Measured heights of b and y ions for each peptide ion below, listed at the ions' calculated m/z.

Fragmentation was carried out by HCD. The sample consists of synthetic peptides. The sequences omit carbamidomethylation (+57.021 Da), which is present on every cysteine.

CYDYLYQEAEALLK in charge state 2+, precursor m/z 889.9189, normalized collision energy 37
147.11 11 y1
260.20 14 y2
324.10 29 b2
373.28 11 y3
439.13 100 b3
444.32 20 y4
573.36 7 y5
602.19 7 b4
644.40 8 y6
715.28 1 b5
773.44 8 y7
901.50 6 y8
1064.56 19 y9
1177.65 7 y10
1340.71 1 y11
1455.74 2 y12

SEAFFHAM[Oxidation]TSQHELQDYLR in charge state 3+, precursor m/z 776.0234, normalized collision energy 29
175.12 39 y1
217.08 100 b2
288.12 95 b3
435.19 19 b4
451.27 57 y3
537.27 33 y8²⁺
566.29 23 y4
582.26 26 b5
694.35 37 y5
695.34 17 y11²⁺
719.31 16 b6
760.32 27 b13²⁺
768.86 20 y12²⁺
804.38 45 y13²⁺
807.44 85 y6
872.91 59 y14²⁺
936.48 70 y7
938.40 22 b16²⁺
946.44 41 y15²⁺
1019.98 20 y16²⁺
1055.49 24 y17²⁺
1073.54 28 y8
1253.53 10 b11

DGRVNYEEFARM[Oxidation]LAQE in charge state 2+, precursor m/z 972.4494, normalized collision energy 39
148.06 23 y1
173.06 26 b2
276.12 20 y2
329.16 77 b3
347.16 17 y3
428.23 14 b4
482.21 23 b8²⁺
542.27 23 b5
555.75 9 b9²⁺
669.32 54 b11²⁺
705.33 20 b6
834.37 54 b7
963.42 100 b8
1110.49 29 b9
1181.52 23 b10

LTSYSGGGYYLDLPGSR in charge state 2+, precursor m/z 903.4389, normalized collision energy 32
175.12 9 y1
215.14 17 b2
262.15 1 y2
302.17 4 b3
319.17 5 y3
416.23 100 y4
529.31 91 y5
552.27 1 b5
644.34 27 y6
757.42 28 y7
920.48 42 y8
1083.55 16 y9
1140.57 25 y10
1197.59 32 y11
1254.61 70 y12
1341.64 78 y13
1504.71 13 y14
1591.74 19 y15
1692.79 1 y16

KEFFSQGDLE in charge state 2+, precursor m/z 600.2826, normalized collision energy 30
148.06 80 y1
258.14 11 b2
261.14 45 y2
376.17 1 y3
384.19 2 b6²⁺
405.21 20 b3
412.70 3 b7²⁺
433.19 4 y4
470.21 10 b8²⁺
526.76 2 b9²⁺
552.28 28 b4
561.25 4 y5
639.31 10 b5
648.28 10 y6
767.37 13 b6
795.35 4 y7
824.39 6 b7
939.42 100 b8
1052.50 31 b9

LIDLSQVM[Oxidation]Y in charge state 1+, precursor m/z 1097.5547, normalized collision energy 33
182.08 3 y1
227.18 17 b2
329.12 44 y2
342.20 100 b3
428.18 20 y3
455.29 13 b4
542.32 14 b5
556.24 3 y4
670.38 12 b6
769.45 9 b7
916.48 5 b8

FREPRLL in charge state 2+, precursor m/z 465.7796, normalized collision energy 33
132.10 14 y1
245.19 9 y2
304.18 21 b2
343.69 36 b5²⁺
392.25 6 y6²⁺
400.23 2 b6²⁺
433.22 49 b3
498.34 100 y4
627.38 36 y5

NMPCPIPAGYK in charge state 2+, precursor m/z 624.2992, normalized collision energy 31
147.11 5 y1
246.09 9 b2
343.14 3 b3
367.20 3 y3
373.22 2 y7²⁺
453.23 9 y8²⁺
501.76 76 y9²⁺
535.29 55 y5
567.28 3 y10²⁺
648.37 3 y6
745.42 100 y7
905.45 12 y8
1002.51 67 y9

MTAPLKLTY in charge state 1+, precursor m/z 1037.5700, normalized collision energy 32
182.08 3 y1
233.10 8 b2
283.13 14 y2
304.13 22 b3
396.21 2 y3
401.19 47 b4
514.27 29 b5
524.31 75 y4
637.39 5 y5
642.36 18 b6
734.44 60 y6
755.45 100 b7
805.48 11 y7
856.50 31 b8
906.53 2 y8

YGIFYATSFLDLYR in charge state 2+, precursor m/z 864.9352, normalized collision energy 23
175.12 18 y1
221.09 16 b2
334.18 49 b3
338.18 31 y2
451.27 19 y3
481.24 30 b4
566.29 58 y4
644.31 24 b5
679.38 33 y5
715.34 26 b6
816.39 11 b7
826.45 29 y6
903.42 11 b8
913.48 58 y7
1014.53 76 y8
1085.56 100 y9
1248.63 79 y10
1395.69 44 y11